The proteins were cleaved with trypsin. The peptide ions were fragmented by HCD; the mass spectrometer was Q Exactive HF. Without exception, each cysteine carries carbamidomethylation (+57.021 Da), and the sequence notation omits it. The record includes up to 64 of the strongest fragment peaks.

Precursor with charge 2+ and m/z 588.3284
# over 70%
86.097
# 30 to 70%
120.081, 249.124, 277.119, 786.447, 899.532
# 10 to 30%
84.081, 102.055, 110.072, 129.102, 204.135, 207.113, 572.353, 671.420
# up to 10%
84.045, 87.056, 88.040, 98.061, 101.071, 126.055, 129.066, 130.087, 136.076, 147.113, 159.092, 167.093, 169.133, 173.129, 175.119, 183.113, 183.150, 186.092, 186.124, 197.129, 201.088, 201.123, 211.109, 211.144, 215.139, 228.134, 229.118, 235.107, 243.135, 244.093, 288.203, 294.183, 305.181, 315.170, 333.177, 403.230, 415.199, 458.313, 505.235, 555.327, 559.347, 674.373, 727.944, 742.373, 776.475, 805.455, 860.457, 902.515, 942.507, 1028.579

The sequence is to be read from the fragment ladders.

The precursor has m/z 588.3284 and charge 2+, which gives a neutral mass of 1174.642 Da.

From a start of water plus a proton (19.018), the y ions read from the C-terminal end:
y1 175.119: +156.101 = R
y2 288.203: +113.084 = L/I
y4 458.313: +170.110 = possibly A + V, or G + L/I
y5 572.353: +114.040 = N
y6 671.420: +99.067 = V
y7 786.447: +115.027 = D
y8 899.532: +113.085 = L/I
y9 1028.579: +129.047 = E
Last y ion to whole peptide (MH+): 147.07 = F

b ladder, starting at 1.007 for a proton, read from the N-terminus:
b2 277.119: +276.112 = possibly E + F
b4 505.235: +228.116 = possibly D + L/I, or E + V

These singly charged ions give only part of the sequence: FELDVN<170.110>LR. L = Leu or Ile.

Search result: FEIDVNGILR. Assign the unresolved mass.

Gap 170.110 -> GI (170.106)
Total: 1174.635 Da calculated, 1174.642 Da from the precursor.

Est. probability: 0.99
Fragment ions:
immonium L/I	86.097
immonium F	120.081
y8+	899.532
a2+	249.124
b2+	277.119
y7+	786.447
y6+	671.420
y5+	572.353
immonium E	102.055
y1+	175.119
immonium E-H2O	84.045
y9+	1028.579
y4+	458.313
internal ID	229.118
internal EI-CO	215.139
immonium N	87.056
internal ID-CO	201.123
y2+	288.203
b4+	505.235
y5-NH3+	555.327
immonium D	88.040
internal EI	243.135